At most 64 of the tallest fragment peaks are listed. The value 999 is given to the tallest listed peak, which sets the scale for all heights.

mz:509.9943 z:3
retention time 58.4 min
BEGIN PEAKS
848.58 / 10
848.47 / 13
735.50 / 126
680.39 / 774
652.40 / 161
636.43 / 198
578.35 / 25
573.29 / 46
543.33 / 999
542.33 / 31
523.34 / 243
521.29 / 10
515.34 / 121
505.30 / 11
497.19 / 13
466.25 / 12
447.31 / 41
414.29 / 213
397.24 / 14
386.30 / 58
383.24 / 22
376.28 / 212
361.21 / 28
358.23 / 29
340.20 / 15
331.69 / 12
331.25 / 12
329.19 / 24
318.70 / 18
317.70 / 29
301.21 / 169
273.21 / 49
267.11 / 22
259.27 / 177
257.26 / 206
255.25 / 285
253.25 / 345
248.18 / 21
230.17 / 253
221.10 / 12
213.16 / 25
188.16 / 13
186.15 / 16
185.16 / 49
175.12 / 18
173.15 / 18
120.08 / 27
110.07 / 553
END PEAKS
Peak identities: 376.28 [y1]; 523.34 [y2]; 636.43 [y3]; 735.50 [y4]; 848.58 [y5]; 301.21 [b1]; 414.29 [b2]; 543.33 [b3]; 680.39 [b4]; 397.24 [b5^2]; 331.69 [b4-H2O^2]; 273.21 [a1]; 386.30 [a2]; 515.34 [a3]; 652.40 [a4]; 185.16 [internal-IV-CO]; 213.16 [internal-IV]; 267.11 [internal-EH]; 110.07 [imm. H]; 120.08 [imm. F]; 230.17 [whole tag]
Top hit: (tmt)-AIEHIVLFK(tmt)
Probability: 99%
Calculated mass: 1526.9590 Da
Backbone bonds with an ion: 8 of 8
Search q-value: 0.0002
Protein: Stress-response A/B barrel domain-containing protein (KIW84_040625, A0A9D4X7K7)
Position in protein: 47-55
Organism: Pisum sativum
Order not fixed by the main ion series: none

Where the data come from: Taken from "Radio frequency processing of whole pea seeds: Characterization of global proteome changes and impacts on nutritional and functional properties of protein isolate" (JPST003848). The specimen is from Lathyrus oleraceus subsp. oleraceus. Sample details: material: seed protein isolate. Proteolytic enzyme: trypsin. MS/MS acquired on Q Exactive.